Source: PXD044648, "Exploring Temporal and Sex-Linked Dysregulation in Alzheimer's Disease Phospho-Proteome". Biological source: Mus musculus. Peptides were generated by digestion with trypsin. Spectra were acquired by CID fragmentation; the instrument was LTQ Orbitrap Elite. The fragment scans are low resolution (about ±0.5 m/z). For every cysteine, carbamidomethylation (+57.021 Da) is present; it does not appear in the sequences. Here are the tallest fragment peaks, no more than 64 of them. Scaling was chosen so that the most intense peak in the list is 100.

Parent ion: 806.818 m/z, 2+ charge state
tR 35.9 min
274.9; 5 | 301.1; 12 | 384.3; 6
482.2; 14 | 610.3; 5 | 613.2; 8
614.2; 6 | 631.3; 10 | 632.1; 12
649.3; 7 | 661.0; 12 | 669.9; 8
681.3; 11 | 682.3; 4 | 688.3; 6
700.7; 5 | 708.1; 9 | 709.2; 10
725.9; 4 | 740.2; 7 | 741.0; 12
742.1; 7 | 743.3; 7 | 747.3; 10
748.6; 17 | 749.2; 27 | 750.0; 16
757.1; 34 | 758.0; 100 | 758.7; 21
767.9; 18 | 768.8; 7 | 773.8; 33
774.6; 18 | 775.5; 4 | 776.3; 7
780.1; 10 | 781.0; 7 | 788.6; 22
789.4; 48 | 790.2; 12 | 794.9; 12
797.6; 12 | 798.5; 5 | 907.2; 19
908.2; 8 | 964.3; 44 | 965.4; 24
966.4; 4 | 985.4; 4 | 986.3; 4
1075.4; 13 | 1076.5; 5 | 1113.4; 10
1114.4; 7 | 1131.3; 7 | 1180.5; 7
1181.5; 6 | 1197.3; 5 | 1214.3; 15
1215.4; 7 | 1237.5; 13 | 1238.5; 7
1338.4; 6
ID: CNTGSEGPEAQT[Phospho]PGK (confidence 0.99)
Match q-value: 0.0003
Protein match: Membrane-associated phosphatidylinositol transfer protein 1 (Pitpnm1, O35954)
Measured neutral mass: 1611.621 Da
Ion assignments: 301.1 [y3] | 482.2 [y4] | 610.3 [y5] | 681.3 [y6] | 907.2 [y8] | 964.3 [y9] | 1180.5 [y11] | 1237.5 [y12] | 1338.4 [y13] | 669.9 [y13++] | 274.9 [b2] | 649.3 [b6] | 1131.3 [b11] | 384.3 [y4-H3PO4] | 1075.4 [y10-H2O] | 661.0 [y13-H2O++] | 631.3 [b6-H2O] | 632.1 [b6-NH3] | 688.3 [b7-H2O] | 985.4 [b10-H2O] | 986.3 [b10-NH3] | 1113.4 [b11-H2O] | 1214.3 [b12-H3PO4] | 758.0 [precursor-H3PO4++] | 797.6 [precursor-H2O++] | 682.3 [y6 isotope] | 908.2 [y8 isotope] | 965.4 [y9 isotope] | 1181.5 [y11 isotope] | 1215.4 [b12-H3PO4 isotope] | 1238.5 [y12 isotope]